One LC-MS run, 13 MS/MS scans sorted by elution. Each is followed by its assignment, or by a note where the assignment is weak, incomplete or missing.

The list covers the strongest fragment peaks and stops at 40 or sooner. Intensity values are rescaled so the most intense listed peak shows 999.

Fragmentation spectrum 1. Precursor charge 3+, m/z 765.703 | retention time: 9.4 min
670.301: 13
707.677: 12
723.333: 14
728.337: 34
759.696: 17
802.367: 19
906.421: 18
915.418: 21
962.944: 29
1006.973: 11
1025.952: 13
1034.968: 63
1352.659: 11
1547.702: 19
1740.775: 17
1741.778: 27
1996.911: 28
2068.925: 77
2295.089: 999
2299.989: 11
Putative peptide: ILAADAHGAHGTAH[+57.0215]GESAEASHK
P(correct): 15%
Not ruled out: ILAADAHGAH[+57.0215]GTAHGESAEASHK (confidence 15%)
The fragments leave the site open.
Fragment assignments (first sequence):
670.301: 13 <unknown>
707.677: 12 <unknown>
723.333: 14 <unknown>
728.337: 34 <unknown>
759.696: 17 <precursor-H2O(3+)>
802.367: 19 <y16(2+)>
906.421: 18 <y18(2+)>
915.418: 21 <y9>
962.944: 29 <b20(2+)>
1006.973: 11 <unknown>
1025.952: 13 <y21-H2O(2+)>
1034.968: 63 <y21(2+)>
1352.659: 11 <unknown>
1547.702: 19 <unknown>
1740.775: 17 <y17>
1741.778: 27 <y17 13C>
1996.911: 28 <unknown>
2068.925: 77 <y21>
2295.089: 999 <precursor>
2299.989: 11 <unknown>

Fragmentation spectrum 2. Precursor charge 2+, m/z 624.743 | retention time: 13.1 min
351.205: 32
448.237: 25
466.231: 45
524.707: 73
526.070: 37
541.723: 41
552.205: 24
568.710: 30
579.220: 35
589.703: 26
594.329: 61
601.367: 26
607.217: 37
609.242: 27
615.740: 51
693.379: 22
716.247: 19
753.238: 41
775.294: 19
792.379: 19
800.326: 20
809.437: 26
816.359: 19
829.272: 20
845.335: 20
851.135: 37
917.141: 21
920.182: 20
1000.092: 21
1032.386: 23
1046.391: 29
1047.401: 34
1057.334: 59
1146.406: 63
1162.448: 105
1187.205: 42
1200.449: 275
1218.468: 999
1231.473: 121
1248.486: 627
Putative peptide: SNGEDVKDGFK + an iron(III) ion in place of three protons (+52.911 Da) (site open)
P(correct): 40%
Fragment assignments:
351.205: 32 <y3>
448.237: 25 <unknown>
466.231: 45 <y4>
524.707: 73 <unknown>
526.070: 37 <unknown>
541.723: 41 <unknown>
552.205: 24 <unknown>
568.710: 30 <unknown>
579.220: 35 <unknown>
589.703: 26 <unknown>
594.329: 61 <y5>
601.367: 26 <unknown>
607.217: 37 <unknown>
609.242: 27 <unknown>
615.740: 51 <precursor-H2O(2+)>
693.379: 22 <unknown>
716.247: 19 <unknown>
753.238: 41 <unknown>
775.294: 19 <unknown>
792.379: 19 <unknown>
800.326: 20 <unknown>
809.437: 26 <unknown>
816.359: 19 <unknown>
829.272: 20 <unknown>
845.335: 20 <unknown>
851.135: 37 <unknown>
917.141: 21 <unknown>
920.182: 20 <unknown>
1000.092: 21 <unknown>
1032.386: 23 <unknown>
1046.391: 29 <unknown>
1047.401: 34 <y9>
1057.334: 59 <unknown>
1146.406: 63 <unknown>
1162.448: 105 <unknown>
1187.205: 42 <unknown>
1200.449: 275 <unknown>
1218.468: 999 <unknown>
1231.473: 121 <unknown>
1248.486: 627 <unknown>

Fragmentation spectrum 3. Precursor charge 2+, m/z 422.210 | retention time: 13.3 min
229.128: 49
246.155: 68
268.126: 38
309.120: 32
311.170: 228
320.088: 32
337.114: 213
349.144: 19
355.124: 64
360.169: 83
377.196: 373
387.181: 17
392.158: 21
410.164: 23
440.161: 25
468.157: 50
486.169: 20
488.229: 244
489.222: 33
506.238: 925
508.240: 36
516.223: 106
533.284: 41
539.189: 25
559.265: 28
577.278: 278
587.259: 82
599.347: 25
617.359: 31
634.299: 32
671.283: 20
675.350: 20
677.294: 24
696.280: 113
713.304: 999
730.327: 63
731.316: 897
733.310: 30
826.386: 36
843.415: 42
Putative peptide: no reliable match

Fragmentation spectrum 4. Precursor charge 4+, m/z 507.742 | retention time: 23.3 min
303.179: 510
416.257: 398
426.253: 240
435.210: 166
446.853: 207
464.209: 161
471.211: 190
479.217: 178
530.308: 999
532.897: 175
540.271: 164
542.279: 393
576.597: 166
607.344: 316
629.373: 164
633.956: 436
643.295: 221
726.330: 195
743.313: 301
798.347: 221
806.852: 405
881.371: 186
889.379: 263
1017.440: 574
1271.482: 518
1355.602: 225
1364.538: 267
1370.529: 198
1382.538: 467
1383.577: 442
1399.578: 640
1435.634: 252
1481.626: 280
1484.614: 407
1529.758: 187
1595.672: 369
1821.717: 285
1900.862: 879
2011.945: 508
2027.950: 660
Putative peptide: KGDYLDTNKNPDVNLGAR with a calcium ion in place of two protons (+37.947 Da); the site is not settled
P(correct): 40%
Fragment assignments:
303.179: 510 <y3>
416.257: 398 <y4>
426.253: 240 <unknown>
435.210: 166 <unknown>
446.853: 207 <unknown>
464.209: 161 <b4>
471.211: 190 <unknown>
479.217: 178 <unknown>
530.308: 999 <y5>
532.897: 175 <unknown>
540.271: 164 <unknown>
542.279: 393 <unknown>
576.597: 166 <y15(3+)>
607.344: 316 <unknown>
629.373: 164 <y6>
633.956: 436 <y17(3+)>
643.295: 221 <unknown>
726.330: 195 <y13(2+)>
743.313: 301 <unknown>
798.347: 221 <b14-NH3(2+)>
806.852: 405 <b14(2+)>
881.371: 186 <unknown>
889.379: 263 <unknown>
1017.440: 574 <unknown>
1271.482: 518 <unknown>
1355.602: 225 <unknown>
1364.538: 267 <unknown>
1370.529: 198 <unknown>
1382.538: 467 <b12-NH3>
1383.577: 442 <unknown>
1399.578: 640 <b12>
1435.634: 252 <unknown>
1481.626: 280 <b13-NH3>
1484.614: 407 <unknown>
1529.758: 187 <unknown>
1595.672: 369 <b14-NH3>
1821.717: 285 <unknown>
1900.862: 879 <unknown>
2011.945: 508 <unknown>
2027.950: 660 <precursor>

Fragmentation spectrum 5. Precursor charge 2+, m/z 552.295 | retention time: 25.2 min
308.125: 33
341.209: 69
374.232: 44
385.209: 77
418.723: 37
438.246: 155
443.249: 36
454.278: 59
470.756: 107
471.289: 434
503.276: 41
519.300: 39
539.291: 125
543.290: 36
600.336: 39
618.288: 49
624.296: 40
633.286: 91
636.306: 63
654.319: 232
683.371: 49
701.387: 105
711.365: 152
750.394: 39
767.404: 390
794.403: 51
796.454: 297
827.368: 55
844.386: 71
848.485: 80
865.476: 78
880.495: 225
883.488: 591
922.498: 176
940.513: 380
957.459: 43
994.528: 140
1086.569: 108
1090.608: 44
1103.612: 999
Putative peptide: YGSLT[-18.0106]EPNIK
P(correct): 75%
Fragment assignments:
308.125: 33 <b3>
341.209: 69 <unknown>
374.232: 44 <unknown>
385.209: 77 <unknown>
418.723: 37 <unknown>
438.246: 155 <unknown>
443.249: 36 <unknown>
454.278: 59 <unknown>
470.756: 107 <y9(2+)>
471.289: 434 <y4>
503.276: 41 <unknown>
519.300: 39 <unknown>
539.291: 125 <unknown>
543.290: 36 <precursor-H2O(2+)>
600.336: 39 <y5>
618.288: 49 <unknown>
624.296: 40 <unknown>
633.286: 91 <b6>
636.306: 63 <unknown>
654.319: 232 <unknown>
683.371: 49 <y6>
701.387: 105 <unknown>
711.365: 152 <unknown>
750.394: 39 <unknown>
767.404: 390 <unknown>
794.403: 51 <unknown>
796.454: 297 <y7>
827.368: 55 <b8-NH3>
844.386: 71 <b8>
848.485: 80 <unknown>
865.476: 78 <y8-H2O>
880.495: 225 <unknown>
883.488: 591 <y8>
922.498: 176 <y9-H2O>
940.513: 380 <y9>
957.459: 43 <b9>
994.528: 140 <unknown>
1086.569: 108 <unknown>
1090.608: 44 <unknown>
1103.612: 999 <unknown>

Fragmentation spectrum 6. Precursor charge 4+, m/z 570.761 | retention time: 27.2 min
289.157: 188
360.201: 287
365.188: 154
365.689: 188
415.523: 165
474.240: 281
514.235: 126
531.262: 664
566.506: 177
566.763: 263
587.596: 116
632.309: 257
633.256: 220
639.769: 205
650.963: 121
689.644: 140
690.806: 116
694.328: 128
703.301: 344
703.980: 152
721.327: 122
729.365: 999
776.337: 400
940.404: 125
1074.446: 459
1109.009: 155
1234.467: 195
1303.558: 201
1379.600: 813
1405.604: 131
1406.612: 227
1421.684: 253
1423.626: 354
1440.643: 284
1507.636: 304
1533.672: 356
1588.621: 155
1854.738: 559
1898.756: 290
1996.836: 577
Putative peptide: GLIVHQGTDDFTTQPTGNAGGR and a calcium ion in place of two protons (+37.947 Da), position not fixed by the fragments
P(correct): 90%
Fragment assignments:
289.157: 188 <y3>
360.201: 287 <y4>
365.188: 154 <y8(2+)>
365.689: 188 <unknown>
415.523: 165 <unknown>
474.240: 281 <y5>
514.235: 126 <y6-NH3>
531.262: 664 <y6>
566.506: 177 <precursor-NH3(4+)>
566.763: 263 <unknown>
587.596: 116 <unknown>
632.309: 257 <y7>
633.256: 220 <y18(3+)>
639.769: 205 <unknown>
650.963: 121 <unknown>
689.644: 140 <unknown>
690.806: 116 <unknown>
694.328: 128 <unknown>
703.301: 344 <b13-H2O(2+)>
703.980: 152 <y20(3+)>
721.327: 122 <unknown>
729.365: 999 <y8>
776.337: 400 <b14(2+)>
940.404: 125 <unknown>
1074.446: 459 <b10>
1109.009: 155 <unknown>
1234.467: 195 <unknown>
1303.558: 201 <unknown>
1379.600: 813 <unknown>
1405.604: 131 <b13-H2O>
1406.612: 227 <b13-NH3>
1421.684: 253 <unknown>
1423.626: 354 <b13>
1440.643: 284 <unknown>
1507.636: 304 <unknown>
1533.672: 356 <b14-H2O>
1588.621: 155 <unknown>
1854.738: 559 <unknown>
1898.756: 290 <unknown>
1996.836: 577 <y19>

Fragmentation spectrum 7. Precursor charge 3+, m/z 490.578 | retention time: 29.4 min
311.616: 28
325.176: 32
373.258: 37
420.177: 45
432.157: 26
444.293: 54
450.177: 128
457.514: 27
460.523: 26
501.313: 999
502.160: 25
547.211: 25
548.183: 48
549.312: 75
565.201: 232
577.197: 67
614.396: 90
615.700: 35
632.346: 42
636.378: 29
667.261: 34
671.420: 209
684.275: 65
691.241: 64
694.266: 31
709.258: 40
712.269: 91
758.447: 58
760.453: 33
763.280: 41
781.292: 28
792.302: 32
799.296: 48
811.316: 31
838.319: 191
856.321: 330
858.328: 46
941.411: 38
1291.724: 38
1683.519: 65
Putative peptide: S[-18.0106]DHQDFSGIGAVVR
P(correct): 45%
Not ruled out: SD[-18.0106]HQDFSGIGAVVR (confidence 40%)
The fragments leave the site open.
Protein: Susd and RagB outer membrane lipoprotein (SAMN05444388_10227, A0A1M5IBB6)
Fragment assignments (first sequence):
311.616: 28 <unknown>
325.176: 32 <unknown>
373.258: 37 <y3>
420.177: 45 <unknown>
432.157: 26 <b4-H2O>
444.293: 54 <y4>
450.177: 128 <b4>
457.514: 27 <unknown>
460.523: 26 <unknown>
501.313: 999 <y5>
502.160: 25 <unknown>
547.211: 25 <unknown>
548.183: 48 <b5-NH3>
549.312: 75 <unknown>
565.201: 232 <b5>
577.197: 67 <unknown>
614.396: 90 <y6>
615.700: 35 <unknown>
632.346: 42 <unknown>
636.378: 29 <unknown>
667.261: 34 <unknown>
671.420: 209 <y7>
684.275: 65 <a6>
691.241: 64 <unknown>
694.266: 31 <b6-H2O>
709.258: 40 <unknown>
712.269: 91 <b6>
758.447: 58 <y8>
760.453: 33 <unknown>
763.280: 41 <unknown>
781.292: 28 <b7-H2O>
792.302: 32 <unknown>
799.296: 48 <b7>
811.316: 31 <unknown>
838.319: 191 <b8-H2O>
856.321: 330 <b8>
858.328: 46 <unknown>
941.411: 38 <unknown>
1291.724: 38 <unknown>
1683.519: 65 <unknown>

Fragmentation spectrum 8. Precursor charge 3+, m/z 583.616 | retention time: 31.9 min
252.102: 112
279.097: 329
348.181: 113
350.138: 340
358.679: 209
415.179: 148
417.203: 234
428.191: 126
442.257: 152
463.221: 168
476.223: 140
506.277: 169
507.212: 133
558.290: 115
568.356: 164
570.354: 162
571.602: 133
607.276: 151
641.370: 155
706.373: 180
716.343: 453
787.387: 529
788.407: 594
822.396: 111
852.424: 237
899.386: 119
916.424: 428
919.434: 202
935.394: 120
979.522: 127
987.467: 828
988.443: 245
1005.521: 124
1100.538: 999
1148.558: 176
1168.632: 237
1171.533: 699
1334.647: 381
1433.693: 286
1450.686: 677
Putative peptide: ADIDYALAEAHT[-18.0106]TYGR
P(correct): 20%
Not ruled out: ADIDYALAEAHTT[-18.0106]YGR (confidence 20%)
The fragments leave the site open.
Fragment assignments (first sequence):
252.102: 112 <unknown>
279.097: 329 <unknown>
348.181: 113 <unknown>
350.138: 340 <unknown>
358.679: 209 <y6(2+)>
415.179: 148 <b4>
417.203: 234 <unknown>
428.191: 126 <unknown>
442.257: 152 <unknown>
463.221: 168 <int(IDYA)>
476.223: 140 <unknown>
506.277: 169 <unknown>
507.212: 133 <unknown>
558.290: 115 <unknown>
568.356: 164 <unknown>
570.354: 162 <unknown>
571.602: 133 <unknown>
607.276: 151 <unknown>
641.370: 155 <unknown>
706.373: 180 <unknown>
716.343: 453 <y6>
787.387: 529 <y7>
788.407: 594 <unknown>
822.396: 111 <unknown>
852.424: 237 <unknown>
899.386: 119 <y8-NH3>
916.424: 428 <y8>
919.434: 202 <unknown>
935.394: 120 <unknown>
979.522: 127 <unknown>
987.467: 828 <y9>
988.443: 245 <unknown>
1005.521: 124 <unknown>
1100.538: 999 <y10>
1148.558: 176 <unknown>
1168.632: 237 <unknown>
1171.533: 699 <unknown>
1334.647: 381 <y12>
1433.693: 286 <unknown>
1450.686: 677 <unknown>

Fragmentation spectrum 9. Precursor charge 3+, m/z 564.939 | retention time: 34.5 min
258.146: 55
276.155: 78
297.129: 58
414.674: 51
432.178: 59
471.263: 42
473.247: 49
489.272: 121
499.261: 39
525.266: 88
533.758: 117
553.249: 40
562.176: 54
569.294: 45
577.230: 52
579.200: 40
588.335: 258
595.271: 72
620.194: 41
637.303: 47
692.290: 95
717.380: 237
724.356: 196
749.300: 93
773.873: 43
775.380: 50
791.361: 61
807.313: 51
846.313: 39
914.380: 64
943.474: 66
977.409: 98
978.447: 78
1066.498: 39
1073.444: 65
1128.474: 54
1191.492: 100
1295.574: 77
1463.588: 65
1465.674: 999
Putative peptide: GAVGINDPDIEVNVEK plus an aluminium ion in place of three protons (+23.958 Da), site not determined
P(correct): 90%
Protein: Chemotaxis protein MotB (SAMN05444388_11065, A0A1M5SNU0)
Fragment assignments:
258.146: 55 <y2-H2O>
276.155: 78 <y2>
297.129: 58 <unknown>
414.674: 51 <unknown>
432.178: 59 <unknown>
471.263: 42 <y4-H2O>
473.247: 49 <unknown>
489.272: 121 <y4>
499.261: 39 <unknown>
525.266: 88 <unknown>
533.758: 117 <y9(2+)>
553.249: 40 <unknown>
562.176: 54 <unknown>
569.294: 45 <unknown>
577.230: 52 <unknown>
579.200: 40 <unknown>
588.335: 258 <y5>
595.271: 72 <unknown>
620.194: 41 <unknown>
637.303: 47 <unknown>
692.290: 95 <unknown>
717.380: 237 <y6>
724.356: 196 <b8>
749.300: 93 <unknown>
773.873: 43 <y14-H2O(2+)>
775.380: 50 <unknown>
791.361: 61 <unknown>
807.313: 51 <unknown>
846.313: 39 <b9-NH3>
914.380: 64 <unknown>
943.474: 66 <unknown>
977.409: 98 <unknown>
978.447: 78 <unknown>
1066.498: 39 <y9>
1073.444: 65 <unknown>
1128.474: 54 <unknown>
1191.492: 100 <unknown>
1295.574: 77 <y11>
1463.588: 65 <unknown>
1465.674: 999 <y13>

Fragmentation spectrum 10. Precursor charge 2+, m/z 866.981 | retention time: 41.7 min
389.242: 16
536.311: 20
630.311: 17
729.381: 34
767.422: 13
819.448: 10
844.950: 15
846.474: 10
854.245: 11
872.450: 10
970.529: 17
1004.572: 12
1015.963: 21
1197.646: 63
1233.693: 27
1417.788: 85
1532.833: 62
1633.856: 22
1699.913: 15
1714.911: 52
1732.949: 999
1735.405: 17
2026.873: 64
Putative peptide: VTDK[+57.0215]EVQINIFEIK
P(correct): 65%
Not ruled out: VTDKE[+57.0215]VQINIFEIK (confidence 5%)
The fragments leave the site open.
Fragment assignments (first sequence):
389.242: 16 <y3>
536.311: 20 <y4>
630.311: 17 <b5>
729.381: 34 <b6>
767.422: 13 <unknown>
819.448: 10 <unknown>
844.950: 15 <unknown>
846.474: 10 <unknown>
854.245: 11 <unknown>
872.450: 10 <unknown>
970.529: 17 <b8>
1004.572: 12 <y8>
1015.963: 21 <unknown>
1197.646: 63 <b10>
1233.693: 27 <unknown>
1417.788: 85 <y11>
1532.833: 62 <y12>
1633.856: 22 <y13>
1699.913: 15 <unknown>
1714.911: 52 <unknown>
1732.949: 999 <precursor>
1735.405: 17 <unknown>
2026.873: 64 <unknown>

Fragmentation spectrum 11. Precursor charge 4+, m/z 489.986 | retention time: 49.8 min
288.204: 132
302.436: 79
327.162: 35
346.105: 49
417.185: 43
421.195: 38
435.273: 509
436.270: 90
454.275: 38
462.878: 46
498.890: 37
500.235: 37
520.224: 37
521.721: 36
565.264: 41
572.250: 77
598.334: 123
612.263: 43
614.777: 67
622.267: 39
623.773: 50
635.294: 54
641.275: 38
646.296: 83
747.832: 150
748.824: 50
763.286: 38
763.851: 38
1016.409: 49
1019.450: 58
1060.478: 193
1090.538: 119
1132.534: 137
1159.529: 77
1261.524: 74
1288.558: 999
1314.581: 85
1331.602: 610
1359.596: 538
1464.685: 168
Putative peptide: SKEIYLMNAAEAYFLR plus a calcium ion in place of two protons (+37.947 Da), site not determined
P(correct): 40%
Fragment assignments:
288.204: 132 <y2>
302.436: 79 <unknown>
327.162: 35 <unknown>
346.105: 49 <unknown>
417.185: 43 <unknown>
421.195: 38 <unknown>
435.273: 509 <y3>
436.270: 90 <unknown>
454.275: 38 <unknown>
462.878: 46 <unknown>
498.890: 37 <unknown>
500.235: 37 <unknown>
520.224: 37 <unknown>
521.721: 36 <unknown>
565.264: 41 <unknown>
572.250: 77 <unknown>
598.334: 123 <y4>
612.263: 43 <y10(2+)>
614.777: 67 <unknown>
622.267: 39 <unknown>
623.773: 50 <unknown>
635.294: 54 <unknown>
641.275: 38 <unknown>
646.296: 83 <unknown>
747.832: 150 <unknown>
748.824: 50 <unknown>
763.286: 38 <unknown>
763.851: 38 <unknown>
1016.409: 49 <unknown>
1019.450: 58 <unknown>
1060.478: 193 <unknown>
1090.538: 119 <unknown>
1132.534: 137 <unknown>
1159.529: 77 <unknown>
1261.524: 74 <unknown>
1288.558: 999 <b11>
1314.581: 85 <unknown>
1331.602: 610 <a12>
1359.596: 538 <b12>
1464.685: 168 <unknown>

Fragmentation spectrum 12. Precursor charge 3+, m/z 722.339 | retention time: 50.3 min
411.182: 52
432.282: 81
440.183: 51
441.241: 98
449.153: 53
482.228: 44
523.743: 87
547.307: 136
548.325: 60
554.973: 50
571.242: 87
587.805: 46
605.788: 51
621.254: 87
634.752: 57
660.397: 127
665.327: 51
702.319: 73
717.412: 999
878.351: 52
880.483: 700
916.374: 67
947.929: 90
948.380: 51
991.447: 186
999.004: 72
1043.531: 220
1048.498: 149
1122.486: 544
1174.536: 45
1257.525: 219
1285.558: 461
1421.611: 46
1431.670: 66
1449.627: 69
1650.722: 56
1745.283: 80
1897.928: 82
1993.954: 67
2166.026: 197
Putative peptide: GNVVTNPGDLMYYGIDATIK, carrying an aluminium ion in place of three protons (+23.958 Da) at an undetermined site
P(correct): 90%
Protein: Thrombospondin type 3 repeat-containing protein (SAMN05444388_109118, A0A1M5S404)
Fragment assignments:
411.182: 52 <unknown>
432.282: 81 <y4>
440.183: 51 <unknown>
441.241: 98 <unknown>
449.153: 53 <unknown>
482.228: 44 <unknown>
523.743: 87 <unknown>
547.307: 136 <y5>
548.325: 60 <unknown>
554.973: 50 <unknown>
571.242: 87 <unknown>
587.805: 46 <y10(2+)>
605.788: 51 <unknown>
621.254: 87 <unknown>
634.752: 57 <unknown>
660.397: 127 <y6>
665.327: 51 <b7-NH3>
702.319: 73 <unknown>
717.412: 999 <y7>
878.351: 52 <b9>
880.483: 700 <y8>
916.374: 67 <unknown>
947.929: 90 <y17(2+)>
948.380: 51 <unknown>
991.447: 186 <b10>
999.004: 72 <unknown>
1043.531: 220 <y9>
1048.498: 149 <unknown>
1122.486: 544 <b11>
1174.536: 45 <unknown>
1257.525: 219 <unknown>
1285.558: 461 <b12>
1421.611: 46 <unknown>
1431.670: 66 <unknown>
1449.627: 69 <unknown>
1650.722: 56 <unknown>
1745.283: 80 <unknown>
1897.928: 82 <unknown>
1993.954: 67 <y18>
2166.026: 197 <unknown>

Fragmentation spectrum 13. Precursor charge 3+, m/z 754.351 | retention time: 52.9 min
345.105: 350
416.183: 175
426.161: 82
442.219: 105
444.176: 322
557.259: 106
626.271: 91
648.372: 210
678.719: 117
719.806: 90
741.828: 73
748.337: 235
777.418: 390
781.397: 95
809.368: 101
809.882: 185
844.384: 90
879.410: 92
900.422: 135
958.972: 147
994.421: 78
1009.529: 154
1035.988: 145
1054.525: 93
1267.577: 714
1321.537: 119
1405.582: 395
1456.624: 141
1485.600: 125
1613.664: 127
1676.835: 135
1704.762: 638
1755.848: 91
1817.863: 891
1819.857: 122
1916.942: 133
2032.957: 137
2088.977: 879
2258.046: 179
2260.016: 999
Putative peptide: DGGDVISLVNPDDYEGMTVLK + an aluminium ion in place of three protons (+23.958 Da) (site open)
P(correct): 40%
Fragment assignments:
345.105: 350 <b4>
416.183: 175 <unknown>
426.161: 82 <b5-H2O>
442.219: 105 <unknown>
444.176: 322 <b5>
557.259: 106 <b6>
626.271: 91 <b7-H2O>
648.372: 210 <y6>
678.719: 117 <unknown>
719.806: 90 <unknown>
741.828: 73 <unknown>
748.337: 235 <precursor-H2O(3+)>
777.418: 390 <y7>
781.397: 95 <unknown>
809.368: 101 <y14(2+)>
809.882: 185 <unknown>
844.384: 90 <y15-NH3(2+)>
879.410: 92 <unknown>
900.422: 135 <y16-H2O(2+)>
958.972: 147 <y17(2+)>
994.421: 78 <unknown>
1009.529: 154 <unknown>
1035.988: 145 <y19-H2O(2+)>
1054.525: 93 <unknown>
1267.577: 714 <unknown>
1321.537: 119 <b13>
1405.582: 395 <y12>
1456.624: 141 <unknown>
1485.600: 125 <unknown>
1613.664: 127 <b15>
1676.835: 135 <unknown>
1704.762: 638 <y15>
1755.848: 91 <unknown>
1817.863: 891 <y16>
1819.857: 122 <unknown>
1916.942: 133 <y17>
2032.957: 137 <unknown>
2088.977: 879 <y19>
2258.046: 179 <unknown>
2260.016: 999 <unknown>

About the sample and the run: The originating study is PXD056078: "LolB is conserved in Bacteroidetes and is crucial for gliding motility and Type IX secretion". organism=Flavobacterium johnsoniae. The digestion used trypsin. Note that the instrument was timsTOF Pro.